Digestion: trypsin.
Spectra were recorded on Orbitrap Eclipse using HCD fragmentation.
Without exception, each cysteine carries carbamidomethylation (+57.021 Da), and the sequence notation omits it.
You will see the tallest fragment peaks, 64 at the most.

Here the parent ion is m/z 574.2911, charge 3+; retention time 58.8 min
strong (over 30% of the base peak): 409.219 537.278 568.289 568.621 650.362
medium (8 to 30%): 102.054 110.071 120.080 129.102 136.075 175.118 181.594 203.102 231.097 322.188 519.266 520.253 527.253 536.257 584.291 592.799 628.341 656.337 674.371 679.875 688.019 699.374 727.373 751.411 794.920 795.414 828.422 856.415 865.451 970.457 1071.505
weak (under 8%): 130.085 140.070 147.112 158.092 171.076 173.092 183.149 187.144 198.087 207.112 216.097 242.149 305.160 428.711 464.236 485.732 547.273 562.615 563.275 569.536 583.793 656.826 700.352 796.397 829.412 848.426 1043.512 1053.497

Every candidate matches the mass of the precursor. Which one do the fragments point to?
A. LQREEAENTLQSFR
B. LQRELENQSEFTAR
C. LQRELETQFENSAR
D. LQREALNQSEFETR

Choose A, LQREEAENTLQSFR. Matching b and y ions: 18 for A, 2 for B, 2 for C and 2 for D.

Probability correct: 99%
Matched peaks:
- immonium E, 102.054
- immonium F, 120.080
- y1-NH3, 158.092
- y1, 175.118
- int NT-H2O, 198.087
- int NT, 216.097
- b2, 242.149
- y2-NH3, 305.160
- y2, 322.188
- y3, 409.219
- b7^2, 428.711
- b8^2, 485.732
- y4-H2O, 519.266
- y4-NH3, 520.253
- b9-H2O^2, 527.253
- b9^2, 536.257
- y4, 537.278
- parent-H2O^3, 568.289
- parent-NH3^3, 568.621
- b10-H2O^2, 583.793
- b10-NH3^2, 584.291
- b10^2, 592.799
- a5, 628.341
- y5, 650.362
- b5, 656.337
- b11^2, 656.826
- a6, 699.374
- b6, 727.373
- y6, 751.411
- a7, 828.422
- y7-NH3, 848.426
- b7, 856.415
- y7, 865.451
- b8, 970.457
- a9, 1043.512
- b9-H2O, 1053.497
- b9, 1071.505